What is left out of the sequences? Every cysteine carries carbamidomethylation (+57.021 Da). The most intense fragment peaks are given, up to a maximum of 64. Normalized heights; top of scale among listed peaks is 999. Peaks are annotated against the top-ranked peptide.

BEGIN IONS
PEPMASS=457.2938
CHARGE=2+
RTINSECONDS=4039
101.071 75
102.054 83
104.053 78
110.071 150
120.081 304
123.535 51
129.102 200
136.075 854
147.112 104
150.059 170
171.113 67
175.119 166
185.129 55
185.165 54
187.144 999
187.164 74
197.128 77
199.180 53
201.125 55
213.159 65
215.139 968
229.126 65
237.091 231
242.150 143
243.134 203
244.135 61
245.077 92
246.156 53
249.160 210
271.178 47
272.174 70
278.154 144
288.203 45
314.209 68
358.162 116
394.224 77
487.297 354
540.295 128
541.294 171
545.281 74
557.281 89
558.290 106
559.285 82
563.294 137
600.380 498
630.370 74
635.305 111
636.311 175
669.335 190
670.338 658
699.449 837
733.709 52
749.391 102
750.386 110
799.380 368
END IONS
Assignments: imm. Q at 101.07, y1+ at 175.12, a2+ at 187.14, b2-H2O+ at 197.13, b2+ at 215.14, y2-NH3+ at 271.18, y2+ at 288.20, b3+ at 314.21, y4+ at 487.30, y5+ at 600.38, y6+ at 699.45
Plausible peptides:
1. TLVLAQIR	99%
Formula: C41H76N12O11 | Calculated monoisotopic mass: 912.5757 Da | Matched intensity: 39% | Cleavages seen: 5 of 7 | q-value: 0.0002 | Protein's organism: Cricetulus griseus | Observed mass: 912.573 Da | Residues the ladder does not order: T1-L2, A5-Q6

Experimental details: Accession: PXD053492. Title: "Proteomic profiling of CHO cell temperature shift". Organism(s): Cricetulus griseus. Conditions of this sample: strain: CHO-K1 (monoclonal antibody producing); material: cells; medium: SFM-II; treatment: temperature shift to 31 °C. Proteins were digested with trypsin. The spectra come from Orbitrap Eclipse, and fragmentation was by HCD.